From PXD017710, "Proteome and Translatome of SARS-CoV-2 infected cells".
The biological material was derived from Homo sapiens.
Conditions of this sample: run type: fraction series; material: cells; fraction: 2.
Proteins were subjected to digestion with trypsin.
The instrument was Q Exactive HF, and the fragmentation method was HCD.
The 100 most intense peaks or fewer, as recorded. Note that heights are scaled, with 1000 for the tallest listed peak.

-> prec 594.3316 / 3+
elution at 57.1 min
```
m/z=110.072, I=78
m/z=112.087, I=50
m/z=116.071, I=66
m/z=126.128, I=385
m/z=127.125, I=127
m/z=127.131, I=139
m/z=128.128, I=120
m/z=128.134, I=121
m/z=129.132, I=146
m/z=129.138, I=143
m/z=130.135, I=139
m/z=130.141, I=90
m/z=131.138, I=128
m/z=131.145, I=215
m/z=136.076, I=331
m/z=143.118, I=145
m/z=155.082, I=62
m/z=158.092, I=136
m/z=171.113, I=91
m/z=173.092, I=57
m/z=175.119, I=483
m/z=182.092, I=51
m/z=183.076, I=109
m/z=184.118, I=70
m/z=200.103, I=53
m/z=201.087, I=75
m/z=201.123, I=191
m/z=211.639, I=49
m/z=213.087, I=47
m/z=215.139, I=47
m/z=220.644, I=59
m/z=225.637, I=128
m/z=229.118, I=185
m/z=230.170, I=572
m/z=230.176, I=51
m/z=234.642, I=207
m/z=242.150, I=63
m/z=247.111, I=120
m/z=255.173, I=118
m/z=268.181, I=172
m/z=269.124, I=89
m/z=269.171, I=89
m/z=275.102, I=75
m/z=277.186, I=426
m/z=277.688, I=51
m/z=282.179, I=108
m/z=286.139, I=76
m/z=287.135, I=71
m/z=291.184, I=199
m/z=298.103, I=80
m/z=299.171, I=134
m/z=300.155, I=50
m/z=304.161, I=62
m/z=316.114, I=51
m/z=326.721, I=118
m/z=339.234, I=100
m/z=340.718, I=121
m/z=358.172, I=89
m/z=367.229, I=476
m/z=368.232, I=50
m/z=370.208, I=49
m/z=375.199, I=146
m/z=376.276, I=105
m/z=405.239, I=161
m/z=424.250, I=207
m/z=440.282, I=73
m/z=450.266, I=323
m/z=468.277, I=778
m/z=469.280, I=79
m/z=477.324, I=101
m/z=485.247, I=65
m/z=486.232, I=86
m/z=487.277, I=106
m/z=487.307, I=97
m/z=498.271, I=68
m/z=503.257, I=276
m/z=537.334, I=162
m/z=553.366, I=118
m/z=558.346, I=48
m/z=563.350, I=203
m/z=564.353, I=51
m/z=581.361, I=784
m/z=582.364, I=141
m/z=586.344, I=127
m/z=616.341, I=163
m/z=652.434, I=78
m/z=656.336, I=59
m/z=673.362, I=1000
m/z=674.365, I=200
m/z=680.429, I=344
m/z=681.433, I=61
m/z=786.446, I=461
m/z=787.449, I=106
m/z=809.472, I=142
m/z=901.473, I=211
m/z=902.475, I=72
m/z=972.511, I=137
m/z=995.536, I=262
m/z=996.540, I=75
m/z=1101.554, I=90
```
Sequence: [TMT6plex]-HTLVEADIGIQAER (99%)
Mods: a TMT 6/10/11-plex tag on the N-terminus
Chemical formula: C74[13C]4H130N21[15N]O25
Error: +2.7 ppm
Intensity explained: 82%
Taxon: Homo sapiens
Peak labels:
- 110.07: imm(H)
- 112.09: imm(R-NH3)
- 126.13: tag reporter
- 127.13: tag reporter
- 127.13: tag reporter
- 128.13: tag reporter
- 128.13: tag reporter
- 129.13: tag reporter
- 129.14: tag reporter
- 130.14: tag reporter
- 130.14: tag reporter
- 131.14: tag reporter
- 131.15: tag reporter
- 143.12: int IG-CO
- 158.09: y(1)-NH3
- 171.11: int IG
- 173.09: int EA-CO
- 175.12: y(1)
- 183.08: int EA-H2O
- 184.12: b(1)^2+
- 200.10: int QA
- 201.09: int EA
- 201.12: int VE-CO
- 215.14: int TL
- 225.64: b(2)-H2O^2+
- 229.12: int VE
- 230.17: intact tag
- 234.64: b(2)^2+
- 242.15: int IQ
- 282.18: b(3)-H2O^2+
- 286.14: int DIG
- 287.14: y(2)-NH3
- 291.18: b(3)^2+
- 298.10: int EAD-H2O
- 299.17: int GIQ
- 300.16: int VEA
- 304.16: y(2)
- 316.11: int EAD
- 339.23: a(1)
- 340.72: b(4)^2+
- 358.17: y(3)-NH3
- 367.23: b(1)
- 368.23: b(1) isotope
- 370.21: int GIQA
- 375.20: y(3)
- 405.24: b(5)^2+
- 440.28: a(2)
- 450.27: b(2)-H2O
- 468.28: b(2)
- 469.28: b(2) isotope
- 485.25: y(4)-H2O
- 486.23: y(4)-NH3
- 498.27: b(7)^2+
- 503.26: y(4)
- 553.37: a(3)
- 563.35: b(3)-H2O
- 564.35: b(3)-H2O isotope
- 581.36: b(3)
- 582.36: b(3) isotope
- 616.34: y(5)
- 652.43: a(4)
- 656.34: y(6)-NH3
- 673.36: y(6)
- 674.37: y(6) isotope
- 680.43: b(4)
- 681.43: b(4) isotope
- 786.45: y(7)
- 787.45: y(7) isotope
- 809.47: b(5)
- 901.47: y(8)
- 902.48: y(8) isotope
- 972.51: y(9)
- 995.54: b(7)
- 996.54: b(7) isotope
- 1101.55: y(10)